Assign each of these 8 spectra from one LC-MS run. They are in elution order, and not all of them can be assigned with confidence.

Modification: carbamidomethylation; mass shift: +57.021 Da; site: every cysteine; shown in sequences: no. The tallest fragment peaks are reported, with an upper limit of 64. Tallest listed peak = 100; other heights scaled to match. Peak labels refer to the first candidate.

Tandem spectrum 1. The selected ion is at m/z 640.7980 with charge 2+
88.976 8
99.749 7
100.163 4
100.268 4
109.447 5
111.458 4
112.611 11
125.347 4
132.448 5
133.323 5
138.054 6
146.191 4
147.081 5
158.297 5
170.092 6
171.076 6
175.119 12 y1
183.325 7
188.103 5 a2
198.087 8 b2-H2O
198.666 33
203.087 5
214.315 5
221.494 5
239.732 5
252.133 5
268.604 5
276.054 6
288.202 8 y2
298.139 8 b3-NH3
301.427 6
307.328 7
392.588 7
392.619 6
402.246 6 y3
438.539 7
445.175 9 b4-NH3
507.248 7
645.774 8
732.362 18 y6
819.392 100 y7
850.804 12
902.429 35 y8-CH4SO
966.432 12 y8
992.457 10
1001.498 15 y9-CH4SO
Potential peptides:
#1 QSVM[Oxidation]SSENNLR (99%)
Intensity explained: 50% | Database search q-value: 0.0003 | Order not shown by the fragments: Q1-V3, S6-N8

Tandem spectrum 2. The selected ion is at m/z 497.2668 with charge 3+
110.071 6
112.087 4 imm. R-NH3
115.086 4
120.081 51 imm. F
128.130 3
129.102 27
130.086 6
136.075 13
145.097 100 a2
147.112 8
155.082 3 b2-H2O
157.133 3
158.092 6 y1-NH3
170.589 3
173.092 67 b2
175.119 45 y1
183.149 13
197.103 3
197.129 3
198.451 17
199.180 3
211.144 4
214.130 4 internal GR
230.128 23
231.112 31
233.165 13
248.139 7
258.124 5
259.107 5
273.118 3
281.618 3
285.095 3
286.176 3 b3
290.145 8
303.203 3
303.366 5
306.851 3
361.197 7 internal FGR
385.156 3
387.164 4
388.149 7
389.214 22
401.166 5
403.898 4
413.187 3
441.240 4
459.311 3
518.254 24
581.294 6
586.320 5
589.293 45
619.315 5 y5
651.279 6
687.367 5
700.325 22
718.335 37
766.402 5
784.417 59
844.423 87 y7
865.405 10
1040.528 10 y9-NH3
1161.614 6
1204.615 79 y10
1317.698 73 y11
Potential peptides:
#1 TALFGRPQQSQTR (85%)
Intensity explained: 51% | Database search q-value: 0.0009 | Order not shown by the fragments: T1-A2, F4-R6, P7-Q8, Q9-T12
Probably co-isolated: QFEAEVDR [z=2] - y2 290.145, y3 389.214, y4 518.254, y5 589.293, y6 718.335, y7 865.405

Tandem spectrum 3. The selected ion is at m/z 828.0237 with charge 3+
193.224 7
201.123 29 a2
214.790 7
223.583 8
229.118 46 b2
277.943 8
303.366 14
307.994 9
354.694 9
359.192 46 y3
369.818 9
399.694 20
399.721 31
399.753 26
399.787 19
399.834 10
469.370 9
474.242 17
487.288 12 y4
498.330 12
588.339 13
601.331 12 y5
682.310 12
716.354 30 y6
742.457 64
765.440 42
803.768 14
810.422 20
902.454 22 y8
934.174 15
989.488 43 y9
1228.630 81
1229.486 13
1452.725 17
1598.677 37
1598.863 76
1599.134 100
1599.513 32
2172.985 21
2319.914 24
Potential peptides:
#1 LDEDNNNNDNSTFSSVDNKPDK (90%)
Intensity explained: 23% | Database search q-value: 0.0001 | Order not shown by the fragments: L1-D2, E3-F13, S15-V16, P20-K22

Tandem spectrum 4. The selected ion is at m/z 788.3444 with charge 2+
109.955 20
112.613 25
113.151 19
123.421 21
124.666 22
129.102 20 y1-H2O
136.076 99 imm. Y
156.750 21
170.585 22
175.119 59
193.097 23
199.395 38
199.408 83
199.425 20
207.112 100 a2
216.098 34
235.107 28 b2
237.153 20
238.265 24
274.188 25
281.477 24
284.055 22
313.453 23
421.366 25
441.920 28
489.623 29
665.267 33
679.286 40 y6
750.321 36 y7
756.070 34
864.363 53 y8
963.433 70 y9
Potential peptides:
#1 AYTNYVNASNDTDK (90%)
Intensity explained: 39% | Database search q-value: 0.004 | Order not shown by the fragments: A1-Y2, T3-Y5, S9-K14

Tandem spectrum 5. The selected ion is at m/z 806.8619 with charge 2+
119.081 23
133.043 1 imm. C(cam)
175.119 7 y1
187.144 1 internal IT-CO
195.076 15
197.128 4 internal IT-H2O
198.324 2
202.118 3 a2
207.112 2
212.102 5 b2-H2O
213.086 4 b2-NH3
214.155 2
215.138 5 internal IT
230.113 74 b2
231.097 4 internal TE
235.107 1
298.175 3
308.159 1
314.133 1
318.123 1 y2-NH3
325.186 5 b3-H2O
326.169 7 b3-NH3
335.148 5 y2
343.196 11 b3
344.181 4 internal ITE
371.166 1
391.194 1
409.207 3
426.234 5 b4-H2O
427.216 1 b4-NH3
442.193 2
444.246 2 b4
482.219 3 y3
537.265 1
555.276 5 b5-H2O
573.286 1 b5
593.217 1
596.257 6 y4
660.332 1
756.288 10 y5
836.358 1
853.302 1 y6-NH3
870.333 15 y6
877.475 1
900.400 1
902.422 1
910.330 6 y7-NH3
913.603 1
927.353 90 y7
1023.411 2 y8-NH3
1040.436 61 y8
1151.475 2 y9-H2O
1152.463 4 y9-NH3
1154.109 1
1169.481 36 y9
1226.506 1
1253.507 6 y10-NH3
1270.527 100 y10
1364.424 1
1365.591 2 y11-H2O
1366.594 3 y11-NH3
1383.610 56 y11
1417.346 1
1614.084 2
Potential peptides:
#1 TQITELGNCNFCR (99%)
Intensity explained: 88% | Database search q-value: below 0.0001 | Order not shown by the fragments: T1-Q2

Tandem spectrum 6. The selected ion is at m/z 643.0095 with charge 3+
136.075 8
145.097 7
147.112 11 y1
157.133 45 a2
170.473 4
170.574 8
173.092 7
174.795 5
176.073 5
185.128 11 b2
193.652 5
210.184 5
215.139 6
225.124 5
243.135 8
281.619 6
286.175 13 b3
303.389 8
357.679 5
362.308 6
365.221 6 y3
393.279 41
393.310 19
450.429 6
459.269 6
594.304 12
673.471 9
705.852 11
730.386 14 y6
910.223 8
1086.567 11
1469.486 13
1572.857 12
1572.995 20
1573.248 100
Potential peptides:
#1 ALTALEEIDQLHLDFAK (90%)
Intensity explained: 22% | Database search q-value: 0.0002 | Order not shown by the fragments: A1-L2, A4-L11, H12-D14, F15-A16

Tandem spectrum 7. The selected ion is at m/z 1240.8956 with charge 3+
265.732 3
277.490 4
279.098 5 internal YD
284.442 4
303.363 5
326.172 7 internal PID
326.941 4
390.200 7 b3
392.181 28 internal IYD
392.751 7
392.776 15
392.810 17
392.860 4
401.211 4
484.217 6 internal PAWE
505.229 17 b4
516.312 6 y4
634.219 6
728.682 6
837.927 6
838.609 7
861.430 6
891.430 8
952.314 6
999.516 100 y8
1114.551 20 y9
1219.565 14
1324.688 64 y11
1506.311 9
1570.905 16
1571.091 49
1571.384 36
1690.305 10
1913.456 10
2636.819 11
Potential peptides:
#1 [Acetyl]-AIYDYEGPVDDDDDVESNKDVPIDPAWELQQK (60%)

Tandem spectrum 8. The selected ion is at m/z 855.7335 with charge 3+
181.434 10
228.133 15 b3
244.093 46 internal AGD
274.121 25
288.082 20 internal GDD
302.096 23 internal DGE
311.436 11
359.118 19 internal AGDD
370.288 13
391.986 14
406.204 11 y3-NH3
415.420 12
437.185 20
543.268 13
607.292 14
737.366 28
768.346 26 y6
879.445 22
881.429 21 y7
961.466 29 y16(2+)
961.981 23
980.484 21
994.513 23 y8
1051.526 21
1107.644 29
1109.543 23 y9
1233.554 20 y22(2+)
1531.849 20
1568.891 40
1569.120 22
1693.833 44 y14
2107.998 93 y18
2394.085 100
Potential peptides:
#1 VAGDDGEIDADELRDILNCAFTR (90%)
Intensity explained: 47% | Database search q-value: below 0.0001 | Order not shown by the fragments: A2-G3, G6-E7, I8-D9, A10-R14, N18-R23
Probably co-isolated: LCYVALDFEQEM[Oxidation]ATAASSSSLEK [z=3] - b2 274.121, b3 437.185, b5 607.292, y7 737.366, y9 879.445, y10 980.484, y11 1051.526

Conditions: Sample: Schistosoma mansoni. Experimental condition: material: esophageal fragment of adult worm; time: adult, 45 days after mouse infection. Digestion protease: trypsin. Instrument | Q Exactive HF.